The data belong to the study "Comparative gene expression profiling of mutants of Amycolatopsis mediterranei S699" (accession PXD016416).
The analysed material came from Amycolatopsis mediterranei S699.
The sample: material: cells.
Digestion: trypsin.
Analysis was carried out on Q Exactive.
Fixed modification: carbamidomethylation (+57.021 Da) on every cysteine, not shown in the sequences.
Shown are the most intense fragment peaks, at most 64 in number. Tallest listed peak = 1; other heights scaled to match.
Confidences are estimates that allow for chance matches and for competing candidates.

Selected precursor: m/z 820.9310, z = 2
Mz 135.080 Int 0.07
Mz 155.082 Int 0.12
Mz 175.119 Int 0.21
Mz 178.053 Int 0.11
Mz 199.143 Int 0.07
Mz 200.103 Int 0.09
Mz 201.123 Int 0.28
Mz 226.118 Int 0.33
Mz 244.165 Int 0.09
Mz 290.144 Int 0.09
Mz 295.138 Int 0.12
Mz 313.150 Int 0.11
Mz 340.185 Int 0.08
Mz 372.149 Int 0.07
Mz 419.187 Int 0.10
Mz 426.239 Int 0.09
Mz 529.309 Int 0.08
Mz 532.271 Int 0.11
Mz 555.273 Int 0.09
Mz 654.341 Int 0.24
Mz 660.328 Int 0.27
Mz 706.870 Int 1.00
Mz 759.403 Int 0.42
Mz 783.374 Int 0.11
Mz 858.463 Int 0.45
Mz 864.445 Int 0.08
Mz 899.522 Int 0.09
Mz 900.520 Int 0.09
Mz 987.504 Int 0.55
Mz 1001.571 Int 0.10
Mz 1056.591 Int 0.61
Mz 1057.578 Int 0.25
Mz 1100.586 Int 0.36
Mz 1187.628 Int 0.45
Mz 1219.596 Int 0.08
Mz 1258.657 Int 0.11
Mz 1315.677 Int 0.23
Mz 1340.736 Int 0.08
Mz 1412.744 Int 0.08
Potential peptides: {"DLPGASLEVVQLEDR": "confident"}
Modifications: none; Theoretical neutral mass: 1639.8417 Da; Mass error: +3.5 ppm; Explained intensity: 72%; Protein: M20/M25/M40 family peptidase (RAM_47260, A0A9R0P7Z8); Position in protein: 60-74; Precursor neutral mass: 1639.847 Da; Order taken from the database: D1-L2
Identified fragments: {"155.08": "internal PG", "175.12": "y1", "199.14": "internal VV", "201.12": "a2", "226.12": "internal PGA", "290.14": "y2", "313.15": "internal PGAS", "419.19": "y3", "532.27": "y4", "555.27": "internal PGASLE", "654.34": "b7", "660.33": "y5", "706.87": "y13^2", "759.40": "y6", "858.46": "y7", "864.45": "b9-H2O", "987.50": "y8", "1100.59": "y9", "1187.63": "y10", "1258.66": "y11", "1315.68": "y12", "1412.74": "y13"}